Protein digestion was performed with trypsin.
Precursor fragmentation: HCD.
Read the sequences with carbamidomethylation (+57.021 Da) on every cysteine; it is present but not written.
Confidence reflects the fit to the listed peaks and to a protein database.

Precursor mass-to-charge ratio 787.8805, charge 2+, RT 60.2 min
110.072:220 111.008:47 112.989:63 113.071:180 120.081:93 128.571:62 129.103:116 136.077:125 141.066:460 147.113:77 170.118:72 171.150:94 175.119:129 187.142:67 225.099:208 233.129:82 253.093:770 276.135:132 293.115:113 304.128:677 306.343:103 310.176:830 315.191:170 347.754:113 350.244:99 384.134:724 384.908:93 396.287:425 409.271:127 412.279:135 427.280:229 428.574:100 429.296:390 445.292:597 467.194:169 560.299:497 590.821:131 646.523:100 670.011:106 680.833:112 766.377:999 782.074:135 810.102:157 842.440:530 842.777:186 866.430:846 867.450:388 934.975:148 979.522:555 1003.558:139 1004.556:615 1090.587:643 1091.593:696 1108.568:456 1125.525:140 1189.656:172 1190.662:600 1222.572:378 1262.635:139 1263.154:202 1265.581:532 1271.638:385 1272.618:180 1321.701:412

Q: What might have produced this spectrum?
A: [Carbamyl]-PYYEIGERVDYK (prob. 99%)

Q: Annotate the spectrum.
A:
113.07 a(1)
129.10 y(1)-H2O
136.08 Y immonium
141.07 b(1)
147.11 y(1)
276.14 a(2)
304.13 b(2)
310.18 y(2)
467.19 b(3)
866.43 y(7)
979.52 y(8)
1108.57 y(9)
1265.58 b(10)
1271.64 y(10)

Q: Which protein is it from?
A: Membrane cofactor protein (CD46, P15529), residues 52 to 63.